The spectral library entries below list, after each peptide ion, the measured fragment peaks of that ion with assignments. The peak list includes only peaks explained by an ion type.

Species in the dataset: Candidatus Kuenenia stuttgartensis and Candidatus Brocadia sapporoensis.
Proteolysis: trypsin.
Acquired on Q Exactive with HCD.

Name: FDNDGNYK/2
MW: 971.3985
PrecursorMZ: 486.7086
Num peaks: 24
84.082 9 imm. K-NH3
87.056 4 imm. N
88.040 2 imm. D
120.081 100 imm. F
129.103 13 y1-H2O
130.087 3 y1-NH3
136.076 5 imm. Y
147.113 7 y1
172.072 2 GN internal
230.078 3 DN internal
235.108 10 a2
263.103 5 b2
287.100 3 NDG internal
292.166 1 y2-H2O
310.177 5 y2
401.142 2 NDGN internal
424.223 1 y3
464.215 1 y4-NH3
481.241 6 y4
596.270 2 y5
693.287 2 y6-NH3
710.312 4 y6
808.317 1 y7-NH3
825.340 4 y7
P(correct): 0.99

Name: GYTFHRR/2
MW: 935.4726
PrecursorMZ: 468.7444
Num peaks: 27
74.061 14 imm. T
110.072 23 imm. H
112.088 23 imm. R-NH3
120.081 32 imm. F
136.076 56 imm. Y
157.109 6 y1-H2O
158.094 5 y1-NH3
175.120 70 y1
193.098 100 a2
221.093 28 b2
285.136 3 FH internal
294.169 3 HR internal
299.666 9 y4-NH3++
304.130 11 b3-H2O
308.179 5 y4++
314.194 8 y2-NH3
322.140 13 b3
350.189 10 y5-NH3++
358.702 12 y5++
440.235 4 y6++
451.259 17 y3-NH3
459.740 8 precursor-H2O++
460.235 11 precursor-NH3++
598.322 18 y4-NH3
615.350 3 y4
699.372 20 y5-NH3
762.367 3 b6
P(correct): 0.95

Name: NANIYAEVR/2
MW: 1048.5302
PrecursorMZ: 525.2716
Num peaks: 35
136.075 22 imm. Y
158.092 81 a2
168.076 7 b2-H2O
169.060 27 b2-NH3
175.118 42 y1
186.087 96 b2
200.139 33 NI-CO internal
201.086 8 AE internal
207.112 5 YA-CO internal
228.134 11 NI internal
235.107 10 YA internal
257.160 17 y2-NH3
272.134 5 a3
274.186 79 y2
282.119 5 b3-H2O
283.103 16 b3-NH3
299.170 4 ANI internal
300.129 31 b3
300.154 4 AEV internal
364.149 12 YAE internal
385.218 5 y3-H2O
391.196 6 NIY internal
403.229 10 y3
413.213 7 b4
457.239 7 y4-NH3
462.233 3 ANIY internal
474.266 49 y4
620.302 6 y5-NH3
637.329 100 y5
647.313 4 b6
750.412 48 y6
847.428 14 y7-NH3
864.455 55 y7
875.423 3 b8
935.491 5 y8
P(correct): 0.99